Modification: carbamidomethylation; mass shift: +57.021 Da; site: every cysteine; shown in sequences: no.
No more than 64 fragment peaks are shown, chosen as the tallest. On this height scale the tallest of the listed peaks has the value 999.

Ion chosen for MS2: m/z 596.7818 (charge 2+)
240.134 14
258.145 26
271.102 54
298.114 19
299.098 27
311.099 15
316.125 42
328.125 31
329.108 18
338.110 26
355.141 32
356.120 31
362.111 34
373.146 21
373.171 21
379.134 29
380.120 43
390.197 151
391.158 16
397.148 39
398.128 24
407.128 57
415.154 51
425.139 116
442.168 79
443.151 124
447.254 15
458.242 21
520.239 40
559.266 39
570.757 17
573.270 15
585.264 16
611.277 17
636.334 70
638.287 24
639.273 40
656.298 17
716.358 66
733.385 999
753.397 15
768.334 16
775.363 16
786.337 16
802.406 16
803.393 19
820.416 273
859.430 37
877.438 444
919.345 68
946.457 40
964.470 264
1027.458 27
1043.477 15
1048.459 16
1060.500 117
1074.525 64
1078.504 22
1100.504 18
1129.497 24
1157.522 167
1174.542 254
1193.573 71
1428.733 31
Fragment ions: 258.145 = y2-H2O+; 298.114 = b4-H2O+; 299.098 = b4-NH3+; 316.125 = b4+; 356.120 = b5-NH3+; 373.146 = b5+; 373.171 = y3-NH3+; 390.197 = y3+; 391.158 = int. FNE; 442.168 = b6-H2O+; 443.151 = b6-NH3+; 458.242 = int. PVFN; 520.239 = y4-NH3+; 559.266 = y11-H2O++; 636.334 = y5+; 638.287 = b8-H2O+; 639.273 = b8-NH3+; 656.298 = b8+; 716.358 = y6-NH3+; 733.385 = y6+; 786.337 = b9-NH3+; 802.406 = y7-H2O+; 803.393 = y7-NH3+; 820.416 = y7+; 859.430 = y8-H2O+; 877.438 = y8+; 946.457 = y9-H2O+; 964.470 = y9+; 1060.500 = y10-H2O+; 1078.504 = y10+
Candidates: {"GGNSGSPVFNEK": 0.99}
Formula: C50H77N15O19
Monoisotopic mass: 1191.5520 Da
Matched intensity: 68%
Peptide ends: one end was not made by the enzyme
Order not fixed by the main ion series: N10-K12

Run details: The sample was sourced from Rattus norvegicus. Mesenteric arteries (100 µg) immunoprecipitated with anti-acetylated tubulin antibodies, eluted, modified FASP, trypsin plus Glu-C digestion, STAGE-tip cleanup; timsTOF Pro LC-MS/MS. Sample conditions: material: mesenteric artery; extract: anti-acetylated tubulin immunoprecipitation, trypsin and Glu-C digest. The protease here was trypsin. Measurements were performed with timsTOF Pro as the instrument. Where isotope peaks gave a fragment's charge, it was converted to its singly charged m/z.